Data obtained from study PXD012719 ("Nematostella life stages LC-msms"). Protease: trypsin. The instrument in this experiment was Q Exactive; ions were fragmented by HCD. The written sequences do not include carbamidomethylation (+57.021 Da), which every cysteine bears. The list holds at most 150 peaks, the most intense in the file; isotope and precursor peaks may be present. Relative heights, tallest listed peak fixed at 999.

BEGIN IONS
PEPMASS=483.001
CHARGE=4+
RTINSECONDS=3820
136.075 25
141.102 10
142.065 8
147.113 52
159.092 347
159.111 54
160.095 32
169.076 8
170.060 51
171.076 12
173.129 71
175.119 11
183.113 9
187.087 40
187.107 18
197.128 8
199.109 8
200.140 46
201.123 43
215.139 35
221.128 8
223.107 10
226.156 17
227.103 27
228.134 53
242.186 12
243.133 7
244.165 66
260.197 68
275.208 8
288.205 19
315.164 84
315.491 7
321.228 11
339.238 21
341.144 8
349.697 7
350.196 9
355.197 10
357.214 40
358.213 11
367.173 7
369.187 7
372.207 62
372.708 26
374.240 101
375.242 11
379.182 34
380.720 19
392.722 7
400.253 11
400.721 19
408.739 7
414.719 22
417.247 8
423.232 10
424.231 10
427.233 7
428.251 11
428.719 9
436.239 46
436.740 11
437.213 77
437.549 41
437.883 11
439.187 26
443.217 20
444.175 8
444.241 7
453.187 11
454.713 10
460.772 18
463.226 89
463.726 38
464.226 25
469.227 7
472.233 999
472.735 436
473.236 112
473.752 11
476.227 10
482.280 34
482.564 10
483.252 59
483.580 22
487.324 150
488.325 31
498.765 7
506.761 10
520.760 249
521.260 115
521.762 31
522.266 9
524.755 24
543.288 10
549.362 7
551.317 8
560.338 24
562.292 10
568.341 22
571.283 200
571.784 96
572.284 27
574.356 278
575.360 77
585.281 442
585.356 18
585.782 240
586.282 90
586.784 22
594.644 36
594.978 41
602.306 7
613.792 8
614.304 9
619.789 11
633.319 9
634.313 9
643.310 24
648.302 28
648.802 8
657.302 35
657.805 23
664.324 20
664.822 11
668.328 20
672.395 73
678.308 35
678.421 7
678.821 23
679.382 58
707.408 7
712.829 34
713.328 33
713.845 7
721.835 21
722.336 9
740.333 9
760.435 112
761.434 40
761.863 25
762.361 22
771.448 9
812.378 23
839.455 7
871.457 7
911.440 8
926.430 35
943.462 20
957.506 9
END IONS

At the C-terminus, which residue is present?
That is lysine (K).

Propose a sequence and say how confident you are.
SVRAEREDPEWSLNIK (99%)

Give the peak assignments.
147.11 -> y1, 159.09 -> immonium W, 159.11 -> a2, 160.10 -> immonium W M+1, 173.13 -> internal SL-CO, 183.11 -> internal SL-H2O, 187.11 -> b2, 199.11 -> internal PE-CO, 200.14 -> internal LN-CO, 201.12 -> internal SL, 227.10 -> internal PE, 228.13 -> internal LN, 242.19 -> y2-H2O, 244.17 -> y4(2+), 260.20 -> y2, 315.16 -> internal SLN, 350.20 -> b6(2+), 357.21 -> y3-NH3, 372.21 -> y6-NH3(2+), 372.71 -> y6-NH3(2+) M+1, 374.24 -> y3, 375.24 -> y3 M+1, 380.72 -> y6(2+), 414.72 -> b7(2+), 428.25 -> internal SLNI, 436.24 -> y7-H2O(2+), 436.74 -> y7-H2O(2+) M+1, 463.23 -> b8-H2O(2+), 463.73 -> b8-H2O(2+) M+1, 464.23 -> b8-H2O(2+) M+2, 472.23 -> b8(2+), 472.74 -> b8(2+) M+1, 473.24 -> b8(2+) M+2, 487.32 -> y4, 488.33 -> y4 M+1, 520.76 -> b9(2+), 521.26 -> b9(2+) M+1, 521.76 -> b9(2+) M+2, 522.27 -> b9(2+) M+3, 543.29 -> b5, 574.36 -> y5, 575.36 -> y5 M+1, 585.28 -> b10(2+), 585.78 -> b10(2+) M+1, 586.28 -> b10(2+) M+2, 586.78 -> b10(2+) M+3, 712.83 -> b12-H2O(2+), 713.33 -> b12-H2O(2+) M+1, 721.84 -> b12(2+), 722.34 -> b12(2+) M+1, 760.44 -> y6, 761.43 -> y6 M+1, 926.43 -> b8-NH3, 943.46 -> b8

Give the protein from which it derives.
Vitellogenin (NEMVEDRAFT_v1g205229, A7S177), residues 189 to 204.